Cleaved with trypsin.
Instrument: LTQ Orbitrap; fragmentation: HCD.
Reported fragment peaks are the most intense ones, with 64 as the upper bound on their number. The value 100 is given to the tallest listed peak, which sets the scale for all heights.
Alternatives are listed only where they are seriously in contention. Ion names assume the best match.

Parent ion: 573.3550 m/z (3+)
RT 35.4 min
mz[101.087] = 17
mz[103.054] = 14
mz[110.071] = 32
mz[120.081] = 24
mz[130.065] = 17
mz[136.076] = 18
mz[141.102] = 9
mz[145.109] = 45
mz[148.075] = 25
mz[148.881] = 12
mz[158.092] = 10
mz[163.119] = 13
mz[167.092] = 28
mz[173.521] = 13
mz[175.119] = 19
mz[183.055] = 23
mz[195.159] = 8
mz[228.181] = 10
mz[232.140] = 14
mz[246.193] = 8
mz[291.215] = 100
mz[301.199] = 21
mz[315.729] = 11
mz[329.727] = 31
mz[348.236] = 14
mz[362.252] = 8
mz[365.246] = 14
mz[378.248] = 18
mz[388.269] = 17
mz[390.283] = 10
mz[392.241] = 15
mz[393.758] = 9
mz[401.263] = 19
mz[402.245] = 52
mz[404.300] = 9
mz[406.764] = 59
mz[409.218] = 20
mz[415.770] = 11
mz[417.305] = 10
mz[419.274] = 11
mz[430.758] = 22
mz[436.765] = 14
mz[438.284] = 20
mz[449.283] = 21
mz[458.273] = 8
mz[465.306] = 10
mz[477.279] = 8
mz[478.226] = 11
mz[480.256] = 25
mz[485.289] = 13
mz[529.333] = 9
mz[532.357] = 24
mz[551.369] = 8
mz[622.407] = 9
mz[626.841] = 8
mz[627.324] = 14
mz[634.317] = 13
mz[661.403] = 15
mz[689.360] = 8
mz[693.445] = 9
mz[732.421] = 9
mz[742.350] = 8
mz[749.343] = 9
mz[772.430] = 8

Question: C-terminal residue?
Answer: The residue is lysine (K).

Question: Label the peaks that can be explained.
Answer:
- 291.215: y1
- 419.274: y2
- 532.357: y3
- 661.403: y4
- 417.305: b1
- 329.727: b3++
- 365.246: b4++
- 415.770: b5++
- 465.306: b6++
- 529.333: b7++
- 401.263: y2-H2O
- 402.245: y2-NH3
- 772.430: y5-NH3
- 406.764: b5-H2O++
- 145.109: cleaved tag

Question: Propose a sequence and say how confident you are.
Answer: (itraq4)-K(itraq4)LQATVQELQK(itraq4) (99%)

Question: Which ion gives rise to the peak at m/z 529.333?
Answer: For m/z 529.333, the assignment is b7++: the first 7 residues (KLQATVQ), charge 2+.

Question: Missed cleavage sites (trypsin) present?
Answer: 1 missed, following K1.

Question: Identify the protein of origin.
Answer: Coronin-1A (CORO1A, P31146), residues 439 to 449.